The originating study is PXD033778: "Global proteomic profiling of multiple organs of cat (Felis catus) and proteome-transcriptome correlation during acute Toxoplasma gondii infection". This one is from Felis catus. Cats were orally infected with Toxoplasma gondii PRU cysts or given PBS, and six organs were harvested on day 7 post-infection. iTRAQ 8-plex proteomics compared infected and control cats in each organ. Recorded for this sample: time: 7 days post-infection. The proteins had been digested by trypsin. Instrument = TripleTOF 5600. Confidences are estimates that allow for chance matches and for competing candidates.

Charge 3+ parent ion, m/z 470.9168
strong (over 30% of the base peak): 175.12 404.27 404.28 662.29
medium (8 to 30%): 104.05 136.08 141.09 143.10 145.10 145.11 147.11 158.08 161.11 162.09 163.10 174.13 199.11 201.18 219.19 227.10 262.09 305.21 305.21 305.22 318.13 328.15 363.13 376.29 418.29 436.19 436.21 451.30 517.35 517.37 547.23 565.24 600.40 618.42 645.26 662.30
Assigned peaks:
imm(M)	104.05
y1	175.12
internal PE-CO	199.11
internal PE	227.10
intact tag	305.21
y2-NH3	318.13
internal PET	328.15
a1	376.29
b1	404.28
y3	436.19
b2	517.37
y4-H2O	547.23
y4	565.24
b3-H2O	600.40
b3	618.42
y5-NH3	645.26
y5	662.29
Potential peptides:
#1 [iTRAQ8plex]-VLTMPETC[Carbamidomethyl]R | 0.99
PTMs: an iTRAQ 8-plex tag on the N-terminus and carbamidomethylation on C8
Molecular formula: C52[13C]7H103N16[15N]O18S2
Calculated mass: 1409.7314 Da
Cleavages seen: 7 of 8
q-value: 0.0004
Source protein: 26S proteasome non-ATPase regulatory subunit 1 (PSMD1, A0ABI7YI52)
Measured neutral mass: 1409.729 Da